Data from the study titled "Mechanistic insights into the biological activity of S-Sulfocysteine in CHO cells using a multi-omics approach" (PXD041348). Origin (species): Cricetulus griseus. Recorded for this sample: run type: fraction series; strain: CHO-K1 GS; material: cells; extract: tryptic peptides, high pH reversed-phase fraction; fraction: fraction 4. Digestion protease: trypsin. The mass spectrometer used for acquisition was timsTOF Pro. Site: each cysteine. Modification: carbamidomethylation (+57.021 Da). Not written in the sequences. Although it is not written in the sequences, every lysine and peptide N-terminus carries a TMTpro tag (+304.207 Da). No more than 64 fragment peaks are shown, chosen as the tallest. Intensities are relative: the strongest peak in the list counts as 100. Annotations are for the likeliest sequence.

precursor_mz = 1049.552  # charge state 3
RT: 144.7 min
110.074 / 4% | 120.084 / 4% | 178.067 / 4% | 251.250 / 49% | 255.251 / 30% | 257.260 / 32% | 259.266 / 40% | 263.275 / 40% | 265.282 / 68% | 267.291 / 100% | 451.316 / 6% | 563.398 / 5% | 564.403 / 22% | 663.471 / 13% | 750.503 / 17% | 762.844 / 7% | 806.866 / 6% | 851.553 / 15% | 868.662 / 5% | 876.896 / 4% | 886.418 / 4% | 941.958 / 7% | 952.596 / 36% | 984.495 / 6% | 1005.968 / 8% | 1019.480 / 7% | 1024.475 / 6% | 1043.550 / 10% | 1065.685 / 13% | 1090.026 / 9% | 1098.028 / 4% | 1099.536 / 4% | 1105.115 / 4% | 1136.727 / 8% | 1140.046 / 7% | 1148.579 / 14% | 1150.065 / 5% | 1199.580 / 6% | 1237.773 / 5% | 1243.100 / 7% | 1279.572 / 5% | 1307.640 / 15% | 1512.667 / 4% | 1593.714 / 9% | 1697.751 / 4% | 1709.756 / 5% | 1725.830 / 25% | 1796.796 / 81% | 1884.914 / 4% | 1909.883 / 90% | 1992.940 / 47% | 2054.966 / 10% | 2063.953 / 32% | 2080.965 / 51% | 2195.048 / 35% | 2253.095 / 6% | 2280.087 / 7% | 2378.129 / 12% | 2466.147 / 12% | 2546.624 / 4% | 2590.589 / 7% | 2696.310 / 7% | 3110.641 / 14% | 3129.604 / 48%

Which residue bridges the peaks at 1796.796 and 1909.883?
The interval measures 113.087 and matches leucine or isoleucine (L/I), residue mass 113.084.

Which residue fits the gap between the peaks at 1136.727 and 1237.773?
They sit 101.046 apart, and that matches threonine (T) (residue mass 101.048).

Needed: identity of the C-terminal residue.
K, lysine.

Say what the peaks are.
{"y1": 451.316, "y2": 564.403, "y3": 663.471, "y4": 750.503, "b10^2": 762.844, "y5": 851.553, "y6": 952.596, "b15^2": 1005.968, "prec-H2O^3": 1043.550, "y7": 1065.685, "b17^2": 1098.028, "y8": 1136.727, "b18-NH3^2": 1140.046, "y9": 1237.773, "b8": 1307.640, "b11-H2O": 1593.714, "b13": 1796.796, "b14": 1909.883, "b15-H2O": 1992.940, "b16-H2O": 2063.953, "b17": 2195.048, "b20-H2O": 2466.147, "b22": 2696.310}

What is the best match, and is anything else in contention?
  TFHETLNCCGSNALTALTTSVLK, 99%

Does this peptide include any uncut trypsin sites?
No, none.

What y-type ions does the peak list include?
y1, y2, y3, y4, y5, y6, y7, y8 and y9.

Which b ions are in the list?
b8, b10, b13, b14, b15, b17 and b22.

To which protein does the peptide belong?
Tetraspanin (Cd81, G3HXZ3), residues 149 to 171.